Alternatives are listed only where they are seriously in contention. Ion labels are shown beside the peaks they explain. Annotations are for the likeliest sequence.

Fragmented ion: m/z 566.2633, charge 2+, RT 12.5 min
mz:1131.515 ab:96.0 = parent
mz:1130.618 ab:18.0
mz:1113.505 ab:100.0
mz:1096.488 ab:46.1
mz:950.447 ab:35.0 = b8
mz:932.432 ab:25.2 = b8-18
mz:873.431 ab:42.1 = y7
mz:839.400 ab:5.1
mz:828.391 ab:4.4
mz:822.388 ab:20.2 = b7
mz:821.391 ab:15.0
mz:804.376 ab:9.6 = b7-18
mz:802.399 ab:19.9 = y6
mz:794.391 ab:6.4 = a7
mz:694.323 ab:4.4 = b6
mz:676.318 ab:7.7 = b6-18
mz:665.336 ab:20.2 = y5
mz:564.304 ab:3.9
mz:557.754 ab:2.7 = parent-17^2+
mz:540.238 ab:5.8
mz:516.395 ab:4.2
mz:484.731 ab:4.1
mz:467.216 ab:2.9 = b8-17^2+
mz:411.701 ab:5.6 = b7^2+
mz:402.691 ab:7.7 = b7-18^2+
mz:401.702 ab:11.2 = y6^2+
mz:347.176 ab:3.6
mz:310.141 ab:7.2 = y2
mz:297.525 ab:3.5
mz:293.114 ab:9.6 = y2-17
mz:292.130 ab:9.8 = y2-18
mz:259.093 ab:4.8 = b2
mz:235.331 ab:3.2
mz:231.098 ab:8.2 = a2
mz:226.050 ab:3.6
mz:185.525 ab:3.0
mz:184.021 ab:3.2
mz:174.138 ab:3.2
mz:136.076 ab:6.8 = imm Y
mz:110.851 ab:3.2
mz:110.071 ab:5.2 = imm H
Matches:
1) EEAHRAQQY (firm, 99%)
Modifications: none
Elemental formula: C47H70N16O17
Calculated monoisotopic mass: 1130.5105 Da
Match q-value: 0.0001
Protein match: Spectrin beta chain, non-erythrocytic 1 (SPTBN1, Q01082)
Residues: 1589-1597
Taxon: Homo sapiens

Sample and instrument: Sample species: Homo sapiens. The experiment did not involve protease digestion of the sample. Spectrometer: Orbitrap Ascend.